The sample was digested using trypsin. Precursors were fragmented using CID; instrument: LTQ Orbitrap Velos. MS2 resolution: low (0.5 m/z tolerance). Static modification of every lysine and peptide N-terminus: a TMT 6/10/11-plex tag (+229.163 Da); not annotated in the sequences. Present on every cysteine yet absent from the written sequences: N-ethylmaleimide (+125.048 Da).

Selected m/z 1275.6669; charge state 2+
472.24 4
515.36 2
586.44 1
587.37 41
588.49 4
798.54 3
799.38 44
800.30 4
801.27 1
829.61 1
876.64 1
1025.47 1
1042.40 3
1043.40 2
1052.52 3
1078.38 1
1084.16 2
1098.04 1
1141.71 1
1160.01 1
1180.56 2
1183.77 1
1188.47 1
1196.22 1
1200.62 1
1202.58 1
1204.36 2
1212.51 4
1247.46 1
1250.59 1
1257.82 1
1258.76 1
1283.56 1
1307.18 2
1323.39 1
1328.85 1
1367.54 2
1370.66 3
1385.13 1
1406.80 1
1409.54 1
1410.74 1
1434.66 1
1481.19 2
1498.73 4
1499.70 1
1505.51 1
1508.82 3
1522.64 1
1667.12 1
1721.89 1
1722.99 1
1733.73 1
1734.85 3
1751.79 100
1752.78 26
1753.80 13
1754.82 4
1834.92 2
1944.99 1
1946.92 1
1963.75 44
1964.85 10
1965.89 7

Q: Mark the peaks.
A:
1751.79,y16
1963.75,y18
799.38,b5
587.37,b3
1752.78,y16+i
1964.85,y18+i
800.30,b5+i
1498.73,y13
1212.51,y10
588.49,b3+i
472.24,b2
1508.82,b13
1052.52,b8
1734.85,y16-NH3
1042.40,y8
1370.66,y12
1180.56,b9
1834.92,b16
1043.40,y8+i
1721.89,b15
1499.70,y13+i
1722.99,b15+i

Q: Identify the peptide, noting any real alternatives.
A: LEDPDPGVQSAAVNVICELAR
Match confidence: 0.99

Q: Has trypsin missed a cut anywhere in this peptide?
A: Zero.

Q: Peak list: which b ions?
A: b2, b3, b5, b8, b9, b13, b15 and b16.